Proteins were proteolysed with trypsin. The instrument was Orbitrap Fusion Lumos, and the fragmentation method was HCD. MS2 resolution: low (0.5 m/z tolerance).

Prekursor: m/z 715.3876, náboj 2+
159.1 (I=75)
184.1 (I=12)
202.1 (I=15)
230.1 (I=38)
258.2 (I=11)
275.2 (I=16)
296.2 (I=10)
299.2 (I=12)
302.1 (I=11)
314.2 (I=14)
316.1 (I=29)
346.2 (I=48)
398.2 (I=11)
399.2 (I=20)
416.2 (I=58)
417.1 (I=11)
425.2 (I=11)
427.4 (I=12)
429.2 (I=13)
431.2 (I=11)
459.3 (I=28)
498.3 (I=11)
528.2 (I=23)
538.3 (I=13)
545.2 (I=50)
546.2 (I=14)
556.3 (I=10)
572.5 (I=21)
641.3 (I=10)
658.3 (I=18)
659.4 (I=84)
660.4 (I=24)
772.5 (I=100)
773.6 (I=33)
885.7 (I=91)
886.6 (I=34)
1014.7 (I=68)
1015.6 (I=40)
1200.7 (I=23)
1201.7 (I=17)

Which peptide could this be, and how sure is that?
{"NDWEIISLIAQK": 0.99}

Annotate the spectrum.
| m/z | ion |
|---|---|
| 275.2 | y2 |
| 346.2 | y3 |
| 459.3 | y4 |
| 572.5 | y5 |
| 659.4 | y6 |
| 772.5 | y7 |
| 885.7 | y8 |
| 1014.7 | y9 |
| 1200.7 | y10 |
| 230.1 | b2 |
| 416.2 | b3 |
| 545.2 | b4 |
| 658.3 | b5 |
| 258.2 | y2-NH3 |
| 398.2 | b3-H2O |
| 399.2 | b3-NH3 |
| 528.2 | b4-NH3 |
| 641.3 | b5-NH3 |
| 202.1 | a2 |
| 159.1 | imm. W |
| 417.1 | b3 iso1 |
| 546.2 | b4 iso1 |
| 660.4 | y6 iso1 |
| 773.6 | y7 iso1 |
| 886.6 | y8 iso1 |
| 1015.6 | y9 iso1 |
| 1201.7 | y10 iso1 |

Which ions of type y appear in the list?
y2, y3, y4, y5, y6, y7, y8, y9 and y10.